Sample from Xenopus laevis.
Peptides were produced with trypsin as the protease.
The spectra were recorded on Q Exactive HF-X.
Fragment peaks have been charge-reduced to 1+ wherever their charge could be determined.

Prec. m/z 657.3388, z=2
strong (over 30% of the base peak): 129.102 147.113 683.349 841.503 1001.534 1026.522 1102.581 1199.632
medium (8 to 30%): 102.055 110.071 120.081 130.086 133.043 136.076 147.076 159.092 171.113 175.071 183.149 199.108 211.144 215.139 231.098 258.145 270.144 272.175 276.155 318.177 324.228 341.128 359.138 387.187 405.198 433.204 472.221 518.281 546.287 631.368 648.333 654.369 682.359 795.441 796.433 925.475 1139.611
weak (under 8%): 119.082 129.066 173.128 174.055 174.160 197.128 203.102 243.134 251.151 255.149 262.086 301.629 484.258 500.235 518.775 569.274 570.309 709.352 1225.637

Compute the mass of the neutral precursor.
1312.663 Da, obtained as 2 × (m/z − 1.00728).

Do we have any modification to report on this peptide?
The answer is no.

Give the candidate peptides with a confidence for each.
SSLTELHLDGNK (near certain)

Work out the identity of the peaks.
102.055: Imm-E | 110.071: Imm-H | 129.102: y1-H2O | 130.086: y1-NH3 | 147.076: a2 | 147.113: y1 | 175.071: b2 | 270.144: b3-H2O | 318.177: y3 | 433.204: y4 | 500.235: b5-H2O | 546.287: y5 | 570.309: y10 2+ | 648.333: p-H2O 2+ | 683.349: y6 | 796.433: y7 | 925.475: y8 | 1026.522: y9 | 1139.611: y10

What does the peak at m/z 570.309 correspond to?
m/z 570.309 is y10 2+: the last 10 residues (LTELHLDGNK), charge 2+.

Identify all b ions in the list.
b2.

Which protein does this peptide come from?
Decorin (dcn.L, Q66J59), residues 226 to 237; the same sequence is also encoded elsewhere (other genes: 1).

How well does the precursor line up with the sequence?
The error is +0.6 ppm relative to the theoretical m/z of 657.3384.